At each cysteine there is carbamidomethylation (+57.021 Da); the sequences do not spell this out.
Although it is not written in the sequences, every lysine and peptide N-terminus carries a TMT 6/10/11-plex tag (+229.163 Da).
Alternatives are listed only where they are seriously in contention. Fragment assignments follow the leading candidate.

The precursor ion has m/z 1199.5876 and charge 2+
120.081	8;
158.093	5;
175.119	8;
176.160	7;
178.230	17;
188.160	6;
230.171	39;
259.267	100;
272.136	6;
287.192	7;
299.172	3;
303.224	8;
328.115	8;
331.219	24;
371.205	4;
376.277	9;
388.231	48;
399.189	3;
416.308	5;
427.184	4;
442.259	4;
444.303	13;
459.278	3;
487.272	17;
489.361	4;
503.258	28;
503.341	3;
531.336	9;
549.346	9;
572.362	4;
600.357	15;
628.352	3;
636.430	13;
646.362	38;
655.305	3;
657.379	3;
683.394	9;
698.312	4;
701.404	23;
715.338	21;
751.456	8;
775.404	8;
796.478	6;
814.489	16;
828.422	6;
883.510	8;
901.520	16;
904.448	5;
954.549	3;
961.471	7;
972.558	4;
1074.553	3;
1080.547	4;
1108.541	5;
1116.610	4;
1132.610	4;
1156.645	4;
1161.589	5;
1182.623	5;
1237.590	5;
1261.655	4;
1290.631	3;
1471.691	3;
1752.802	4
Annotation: y4 at 388.231, intact tag at 230.171, b4 at 646.362, y5 at 503.258, b1 at 331.219, y7 at 715.338, b2 at 444.303, b3 at 531.336, a1 at 303.224, y1 at 175.119, int. PDD at 328.115, F immonium at 120.081, b5 at 775.404, b7 at 961.471, y8 at 828.422, y3-NH3 at 272.136, y11 at 1161.589, y1-NH3 at 158.093, b8 at 1108.541, b6 at 904.448, b9 at 1237.590, a2 at 416.308, y7-NH3 at 698.312, a8 at 1080.547, y4-NH3 at 371.205, int. PDDV at 427.184, y16 at 1752.802, b11 at 1471.691, y10 at 1074.553, a3 at 503.341, b4-H2O at 628.352, y12 at 1290.631
Best hit: TLSN(+0.98)EEGFESFVIPDDVGGR
Probability: 0.99
PTMs: deamidation on N4
Molecular formula: C102[13C]4H161N24[15N]O38
Share of listed intensity explained: 50%
Cleavages seen: 16 of 19
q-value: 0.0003
Source protein: Glucose-6-phosphate isomerase (pgi, P80860)
Order taken from the database: P14-D15, V17-G19

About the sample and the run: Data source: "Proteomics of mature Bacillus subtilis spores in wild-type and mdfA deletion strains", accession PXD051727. The material is from Bacillus subtilis PY79. The sample: strain: PY79; material: mature spores; extract: high pH reversed-phase peptide fraction; fraction: 2. Proteins were subjected to digestion with trypsin. Acquisition instrument: Orbitrap Fusion.